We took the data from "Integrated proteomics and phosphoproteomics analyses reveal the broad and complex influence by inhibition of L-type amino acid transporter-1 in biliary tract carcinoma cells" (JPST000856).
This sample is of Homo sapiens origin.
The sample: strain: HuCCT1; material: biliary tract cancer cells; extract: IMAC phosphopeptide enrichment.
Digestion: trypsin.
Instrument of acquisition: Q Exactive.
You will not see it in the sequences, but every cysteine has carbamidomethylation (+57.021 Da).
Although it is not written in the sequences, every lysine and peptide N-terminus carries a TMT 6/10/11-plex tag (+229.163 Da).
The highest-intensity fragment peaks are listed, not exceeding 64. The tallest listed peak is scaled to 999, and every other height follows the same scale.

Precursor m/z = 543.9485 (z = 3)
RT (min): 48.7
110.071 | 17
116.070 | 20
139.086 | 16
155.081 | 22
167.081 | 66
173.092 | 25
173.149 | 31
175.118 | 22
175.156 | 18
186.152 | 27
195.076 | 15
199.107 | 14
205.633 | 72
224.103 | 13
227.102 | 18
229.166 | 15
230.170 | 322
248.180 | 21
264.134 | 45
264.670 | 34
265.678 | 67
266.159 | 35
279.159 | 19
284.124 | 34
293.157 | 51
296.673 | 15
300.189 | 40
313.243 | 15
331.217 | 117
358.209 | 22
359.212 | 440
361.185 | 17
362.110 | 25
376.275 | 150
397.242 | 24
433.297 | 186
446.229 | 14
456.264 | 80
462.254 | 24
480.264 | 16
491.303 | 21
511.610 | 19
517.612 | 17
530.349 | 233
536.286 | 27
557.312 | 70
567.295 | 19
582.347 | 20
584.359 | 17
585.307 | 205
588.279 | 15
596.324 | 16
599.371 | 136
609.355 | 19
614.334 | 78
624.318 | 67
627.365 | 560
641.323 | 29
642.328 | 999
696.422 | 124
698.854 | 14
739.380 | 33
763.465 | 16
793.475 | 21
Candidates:
1) EPEGPPPS(+79.97)PGK 0.99
Molecular formula: C64[13C]8H115N14[15N]2O24P | Explained intensity: 71% | Bond coverage: 8 of 10 | Protein: Forkhead box protein L2 (FOXL2, P58012) | Taxon: Homo sapiens | Observed mass: 1628.824 Da | Order not fixed by the main ion series: P6-S8
Interpreted peaks: 155.081 = internal-GP | 199.107 = internal-PE-28 | 227.102 = internal-PE | 230.170 = whole tag | 265.678 = y3(2+) | 284.124 = internal-PEG | 300.189 = y4-98(2+) | 331.217 = a1 | 359.212 = b1 | 362.110 = internal-PPS(+79.97) | 376.275 = y1 | 397.242 = y6-98(2+) | 433.297 = y2 | 446.229 = y6(2+) | 456.264 = b2 | 530.349 = y3 | 557.312 = a3 | 567.295 = b3-18 | 585.307 = b3 | 599.371 = y4-98 | 614.334 = a4 | 624.318 = b4-18 | 642.328 = b4 | 696.422 = y5-98 | 739.380 = b5 | 793.475 = y6-98